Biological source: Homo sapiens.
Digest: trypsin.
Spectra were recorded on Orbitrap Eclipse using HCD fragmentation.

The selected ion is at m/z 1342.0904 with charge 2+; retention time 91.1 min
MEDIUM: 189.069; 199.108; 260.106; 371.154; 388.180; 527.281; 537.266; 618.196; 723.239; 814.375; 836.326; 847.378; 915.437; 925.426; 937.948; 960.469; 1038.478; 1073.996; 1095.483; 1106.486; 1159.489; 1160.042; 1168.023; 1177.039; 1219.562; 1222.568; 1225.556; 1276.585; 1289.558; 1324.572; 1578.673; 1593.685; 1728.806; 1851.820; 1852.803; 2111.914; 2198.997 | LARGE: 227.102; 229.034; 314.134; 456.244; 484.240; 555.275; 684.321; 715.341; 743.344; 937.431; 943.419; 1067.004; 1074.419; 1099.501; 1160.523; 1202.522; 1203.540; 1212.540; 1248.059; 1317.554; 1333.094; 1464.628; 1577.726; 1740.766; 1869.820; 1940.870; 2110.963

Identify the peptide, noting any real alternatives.
MGAPESGLAEYLFDKHTLGDSDNES (confidence 0.99)

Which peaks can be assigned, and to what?
b2+ (189.069), internal PE-CO (199.108), internal PE (227.102), b3+ (260.106), internal PES (314.134), internal PESG (371.154), internal PESGL (484.240), internal PESGLA (555.275), a8+ (715.341), y7+ (723.239), b8+ (743.344), b9+ (814.375), y8+ (836.326), b17-H2O++ (915.437), b10-H2O+ (925.426), b10+ (943.419), b20++ (1067.004), y10+ (1074.419), y20++ (1099.501), b11+ (1106.486), b22++ (1168.023), y11+ (1202.522), y22-H2O++ (1203.540), y22++ (1212.540), b12+ (1219.562), y23++ (1248.059), y24++ (1276.585), b24++ (1289.558), y12+ (1317.554), parent-H2O++ (1333.094), y13+ (1464.628), y14+ (1577.726), b16-H2O+ (1728.806), y15+ (1740.766), y16-H2O+ (1851.820), y16-NH3+ (1852.803), y16+ (1869.820), y17+ (1940.870), y19+ (2110.963)

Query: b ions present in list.
b2, b3, b8, b9, b10, b11, b12, b20, b22 and b24.

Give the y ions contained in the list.
y7, y8, y10, y11, y12, y13, y14, y15, y16, y17, y19, y20, y22, y23 and y24.

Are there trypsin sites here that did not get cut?
Yes, 1; the enzyme did not cut after K15.